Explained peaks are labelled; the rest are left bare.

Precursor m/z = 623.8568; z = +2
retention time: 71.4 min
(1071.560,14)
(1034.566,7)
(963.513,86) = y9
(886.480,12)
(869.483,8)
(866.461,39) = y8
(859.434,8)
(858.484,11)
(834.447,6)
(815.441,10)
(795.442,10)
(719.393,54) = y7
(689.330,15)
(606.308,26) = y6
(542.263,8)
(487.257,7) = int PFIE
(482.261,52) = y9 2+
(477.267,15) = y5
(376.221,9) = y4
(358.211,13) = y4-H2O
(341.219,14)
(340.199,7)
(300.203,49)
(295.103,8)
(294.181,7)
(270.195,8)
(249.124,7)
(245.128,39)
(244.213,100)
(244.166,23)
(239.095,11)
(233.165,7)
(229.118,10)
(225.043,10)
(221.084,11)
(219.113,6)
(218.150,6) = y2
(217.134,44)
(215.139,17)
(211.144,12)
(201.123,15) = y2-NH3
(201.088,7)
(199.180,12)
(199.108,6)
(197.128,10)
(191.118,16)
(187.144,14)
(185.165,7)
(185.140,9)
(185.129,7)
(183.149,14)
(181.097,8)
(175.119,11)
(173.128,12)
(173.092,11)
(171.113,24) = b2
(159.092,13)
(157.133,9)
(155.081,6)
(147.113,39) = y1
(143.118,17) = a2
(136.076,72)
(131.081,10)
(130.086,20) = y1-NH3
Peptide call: IGIPFIETSAAK
Reliability: 0.99
Chemical formula: C58H95N13O17 | Calculated mass: 1245.6969 Da | Error: +1.7 ppm | Matched intensity: 36% | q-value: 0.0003 | Organism: Entamoeba histolytica

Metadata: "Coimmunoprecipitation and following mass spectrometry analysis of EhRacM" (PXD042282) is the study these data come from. The biological material was derived from Entamoeba histolytica HM-1:IMSS. Proteins were digested with trypsin. Which instrument? Orbitrap Fusion Lumos.